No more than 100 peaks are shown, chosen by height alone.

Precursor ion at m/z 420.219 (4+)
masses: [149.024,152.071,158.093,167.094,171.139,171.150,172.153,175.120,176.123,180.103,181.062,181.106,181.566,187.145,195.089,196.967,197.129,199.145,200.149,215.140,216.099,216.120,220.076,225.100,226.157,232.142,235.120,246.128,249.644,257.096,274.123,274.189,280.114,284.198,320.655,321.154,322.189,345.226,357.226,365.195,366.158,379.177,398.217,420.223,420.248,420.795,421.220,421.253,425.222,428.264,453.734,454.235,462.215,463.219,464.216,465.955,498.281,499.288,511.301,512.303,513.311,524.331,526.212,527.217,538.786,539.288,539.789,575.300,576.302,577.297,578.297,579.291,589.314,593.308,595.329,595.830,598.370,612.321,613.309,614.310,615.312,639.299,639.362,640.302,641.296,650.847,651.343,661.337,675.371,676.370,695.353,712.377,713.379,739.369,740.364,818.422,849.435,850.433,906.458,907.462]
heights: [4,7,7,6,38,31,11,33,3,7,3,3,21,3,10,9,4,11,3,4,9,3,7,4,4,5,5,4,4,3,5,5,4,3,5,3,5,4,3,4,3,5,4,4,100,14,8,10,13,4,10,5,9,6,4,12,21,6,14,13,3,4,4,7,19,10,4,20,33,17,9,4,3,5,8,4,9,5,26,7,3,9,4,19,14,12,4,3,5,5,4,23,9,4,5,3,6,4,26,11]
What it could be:
- IC[+57.0215]SQLK[+42.0106]GHVDSHVR | 99%
Molecular formula: C70H116N24O22S
Calculated mass: 1676.8417 Da
Peak identities:
175.120,y1
613.309,y5
906.458,y8
712.377,y6
498.281,y4
538.786,y9++
425.222,y7++
650.847,y11-NH3++
907.462,y8 isotope
453.734,y8++
539.288,y9++ isotope
713.379,y6 isotope
595.329,y10++
614.310,y5 isotope
158.093,y1-NH3
849.435,y7
499.288,internal-SQLK[+42.0106]
274.123,b2
454.235,y8++ isotope
274.189,y2
420.223,precursor++++
595.830,y10++ isotope
539.789,y9++ 2nd isotope
651.343,y11-NH3++ isotope
695.353,y6-NH3
249.644,y4++
365.195,internal-K[+42.0106]GH
246.128,a2
850.433,y7 isotope
176.123,y1 isotope
615.312,y5 2nd isotope

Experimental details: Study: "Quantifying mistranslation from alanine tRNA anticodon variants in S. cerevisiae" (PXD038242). Sample: Saccharomyces cerevisiae. The sample: material: cells; medium: medium lacking leucine and uracil. The sample was digested using trypsin. MS/MS on Orbitrap Eclipse, fragmentation by HCD.